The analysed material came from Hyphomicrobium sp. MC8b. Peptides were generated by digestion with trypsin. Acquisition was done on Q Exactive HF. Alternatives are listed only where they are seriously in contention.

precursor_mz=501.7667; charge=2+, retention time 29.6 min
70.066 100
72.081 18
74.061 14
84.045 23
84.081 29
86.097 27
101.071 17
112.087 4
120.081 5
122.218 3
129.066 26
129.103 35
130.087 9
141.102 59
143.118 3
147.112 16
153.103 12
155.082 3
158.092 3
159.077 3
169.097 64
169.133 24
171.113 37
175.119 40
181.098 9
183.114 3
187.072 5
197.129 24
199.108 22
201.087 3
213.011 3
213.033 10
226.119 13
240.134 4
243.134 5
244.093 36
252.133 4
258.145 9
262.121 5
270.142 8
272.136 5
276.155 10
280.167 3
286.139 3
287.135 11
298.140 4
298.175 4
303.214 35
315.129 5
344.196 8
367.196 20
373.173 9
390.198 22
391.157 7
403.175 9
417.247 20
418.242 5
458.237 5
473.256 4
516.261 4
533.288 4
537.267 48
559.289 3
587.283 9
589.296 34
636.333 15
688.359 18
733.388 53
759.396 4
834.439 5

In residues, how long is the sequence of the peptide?
Residue count: 9.

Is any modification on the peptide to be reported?
Modifications to report: none.

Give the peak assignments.
- y1 +K, 147.112
- y2 +E, 276.155
- y3 +N, 390.198
- y4 +F, 537.267
- y5 +V, 636.333
- y6 +P, 733.388
- y7 +T, 834.439
- b2 +AP, 169.097
- b3 +T, 270.142
- b4 +P, 367.196
- y1-H2O, 129.103
- y1-NH3, 130.087
- y2-H2O, 258.145
- y3-NH3, 373.173
- b3-H2O, 252.133
- a2, 141.102
- int. PV-CO, 169.133
- int. PT-CO, 171.113
- int. PT-H2O, 181.098
- int. PV, 197.129
- int. PT, 199.108
- int. NE, 244.093
- int. FN, 262.121
- int. TPV-H2O, 280.167
- int. TPV, 298.175
- int. PVF, 344.196
- int. PVFN, 458.237
- int. PVFNE, 587.283
- imm. P, 70.066
- imm. V, 72.081
- imm. T, 74.061
- imm. E-H2O, 84.045
- imm. K-NH3, 84.081
- imm. F, 120.081

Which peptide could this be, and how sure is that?
APTPVFNEK - confident, 99%

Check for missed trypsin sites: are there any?
None were missed.

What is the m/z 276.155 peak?
At m/z 276.155 the ion is y2, which denotes the last 2 residues (EK), charge 1+.

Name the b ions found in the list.
b2, b3 and b4.

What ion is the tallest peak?
m/z 70.066 is due to imm. P, that is, the immonium ion of proline.